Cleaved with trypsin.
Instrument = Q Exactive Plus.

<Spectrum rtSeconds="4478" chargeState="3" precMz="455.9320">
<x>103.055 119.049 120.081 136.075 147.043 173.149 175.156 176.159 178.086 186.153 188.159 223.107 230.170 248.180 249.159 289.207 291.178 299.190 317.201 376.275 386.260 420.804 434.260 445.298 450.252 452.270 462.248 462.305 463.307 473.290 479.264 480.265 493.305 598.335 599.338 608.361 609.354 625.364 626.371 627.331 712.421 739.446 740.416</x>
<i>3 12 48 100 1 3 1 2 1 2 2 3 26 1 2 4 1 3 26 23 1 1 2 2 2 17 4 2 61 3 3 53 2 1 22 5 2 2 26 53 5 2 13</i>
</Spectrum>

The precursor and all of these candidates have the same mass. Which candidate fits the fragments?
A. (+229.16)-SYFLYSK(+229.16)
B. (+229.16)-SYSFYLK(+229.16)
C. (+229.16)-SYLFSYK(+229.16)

Selected: A, (+229.16)-SYFLYSK(+229.16).

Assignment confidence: near certain
Fragment ions: 376.275: y1; 463.307: y2; 626.371: y3; 317.201: b1; 480.265: b2; 627.331: b3; 740.416: b4; 445.298: y2-H2O; 608.361: y3-H2O; 289.207: a1; 452.270: a2; 599.338: a3; 712.421: a4; 450.252: precursor-NH3³⁺; 120.081: imm. F; 136.075: imm. Y; 230.170: intact tag